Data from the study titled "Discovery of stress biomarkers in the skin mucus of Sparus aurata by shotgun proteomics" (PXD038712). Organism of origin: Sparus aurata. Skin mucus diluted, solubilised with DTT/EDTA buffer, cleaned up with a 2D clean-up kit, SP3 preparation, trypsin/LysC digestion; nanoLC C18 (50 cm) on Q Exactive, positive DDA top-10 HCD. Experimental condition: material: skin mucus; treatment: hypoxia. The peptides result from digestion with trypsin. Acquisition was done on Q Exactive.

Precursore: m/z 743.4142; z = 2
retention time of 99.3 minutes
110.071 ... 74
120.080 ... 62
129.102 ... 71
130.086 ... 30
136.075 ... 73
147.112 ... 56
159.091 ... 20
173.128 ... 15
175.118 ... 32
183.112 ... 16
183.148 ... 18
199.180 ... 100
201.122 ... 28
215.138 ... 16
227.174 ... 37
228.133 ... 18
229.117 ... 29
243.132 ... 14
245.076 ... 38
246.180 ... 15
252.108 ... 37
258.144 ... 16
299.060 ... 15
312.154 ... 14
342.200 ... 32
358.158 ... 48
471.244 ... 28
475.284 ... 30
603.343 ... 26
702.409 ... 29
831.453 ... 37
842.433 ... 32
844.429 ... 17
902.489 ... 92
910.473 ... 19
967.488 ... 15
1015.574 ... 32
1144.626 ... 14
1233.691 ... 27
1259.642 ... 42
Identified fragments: 147.11 -> y1 | 246.18 -> y2 | 475.28 -> y4 | 603.34 -> y5 | 702.41 -> y6 | 831.45 -> y7 | 902.49 -> y8 | 1015.57 -> y9 | 1259.64 -> y11 | 227.17 -> b2 | 342.20 -> b3 | 471.24 -> b4 | 129.10 -> y1-H2O | 130.09 -> y1-NH3 | 199.18 -> a2 | 201.12 -> int(LD-CO) | 215.14 -> int(EL-CO) | 228.13 -> int(VQ) | 229.12 -> int(LD) | 243.13 -> int(EL) | 245.08 -> int(DE) | 358.16 -> int(LDE)
Matches:
#1 LLDELAEVQTQVK (prob. 99%)
Mods: none; Explained intensity: 62%; Neutral mass: 1484.814 Da; Residues whose order the peaks leave open: T10-Q11